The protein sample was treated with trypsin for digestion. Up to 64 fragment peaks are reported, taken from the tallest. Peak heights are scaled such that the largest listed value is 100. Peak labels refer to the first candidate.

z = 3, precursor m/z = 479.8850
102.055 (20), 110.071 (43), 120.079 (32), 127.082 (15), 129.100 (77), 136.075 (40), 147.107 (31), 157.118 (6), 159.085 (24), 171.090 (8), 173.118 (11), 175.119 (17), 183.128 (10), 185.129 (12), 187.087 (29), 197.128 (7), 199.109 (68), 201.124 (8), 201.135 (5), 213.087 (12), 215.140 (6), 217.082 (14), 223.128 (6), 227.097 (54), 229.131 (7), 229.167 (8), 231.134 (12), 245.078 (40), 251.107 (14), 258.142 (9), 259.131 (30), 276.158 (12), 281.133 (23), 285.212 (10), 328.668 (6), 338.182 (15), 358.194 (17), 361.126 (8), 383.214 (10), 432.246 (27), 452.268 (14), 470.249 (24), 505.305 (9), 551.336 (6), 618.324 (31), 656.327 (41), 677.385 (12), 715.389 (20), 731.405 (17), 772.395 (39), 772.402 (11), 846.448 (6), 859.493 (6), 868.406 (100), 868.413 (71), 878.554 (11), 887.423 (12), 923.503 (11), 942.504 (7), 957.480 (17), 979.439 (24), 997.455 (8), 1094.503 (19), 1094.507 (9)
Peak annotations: y1+ +R = 175.12 | y3+ +HA = 383.21 | y4+ +S = 470.25 | y5+ +W = 656.33 | y5++ = 328.67 | y7+ +PD = 868.41 | y8+ +E = 997.46 | y9+ +P = 1094.50 | b2+ +ED = 245.08 | y2-NH3+ = 229.13 | y8-H2O+ = 979.44 | a1+ = 102.06 | a2+ = 217.08 | immonium H = 110.07
Proposed sequence: EDVPEPDWSHAR
Assignment confidence: secure
Modifications: none
Formula: C62H88N18O22
Backbone bonds with an ion: 8 of 11
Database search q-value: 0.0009
Order taken from the database: E1-D2, P6-D7, H10-A11